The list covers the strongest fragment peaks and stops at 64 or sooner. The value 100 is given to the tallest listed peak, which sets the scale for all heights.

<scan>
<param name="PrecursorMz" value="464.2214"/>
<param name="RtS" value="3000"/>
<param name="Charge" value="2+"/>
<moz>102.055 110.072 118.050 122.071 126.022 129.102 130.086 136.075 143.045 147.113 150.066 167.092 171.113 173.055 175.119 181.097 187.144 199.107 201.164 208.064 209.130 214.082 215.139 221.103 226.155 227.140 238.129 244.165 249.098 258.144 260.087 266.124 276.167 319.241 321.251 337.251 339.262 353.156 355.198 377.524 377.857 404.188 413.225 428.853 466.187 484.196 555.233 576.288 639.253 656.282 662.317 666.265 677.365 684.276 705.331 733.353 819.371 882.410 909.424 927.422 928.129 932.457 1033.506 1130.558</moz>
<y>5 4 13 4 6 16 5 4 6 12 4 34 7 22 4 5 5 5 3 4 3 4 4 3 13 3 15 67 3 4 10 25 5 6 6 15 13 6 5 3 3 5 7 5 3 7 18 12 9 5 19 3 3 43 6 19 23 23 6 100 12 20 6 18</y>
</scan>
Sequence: [+57.0215]-HASMAEPK
Posterior probability: 55%
Next best: H[+57.0215]ASMAEPK (confidence 35%)
Protein match: Beta-2-microglobulin (B2m, P01887); Residues: 104-111; Organism: Mus musculus
Identified fragments (top candidate):
  147.113 y1
  244.165 y2
  662.317 y6
  733.353 y7
  266.124 b2
  353.156 b3
  484.196 b4
  555.233 b5
  684.276 b6
  129.102 y1-18
  130.086 y1-17
  226.155 y2-18
  227.140 y2-17
  355.198 y3-18
  466.187 b4-18
  666.265 b6-18
  167.092 a1
  238.129 a2
  656.282 a6
  102.055 Imm-E
  110.072 Imm-H

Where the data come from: Sample from Mus musculus. Protease for the digest: trypsin. Spectrometer: Q Exactive.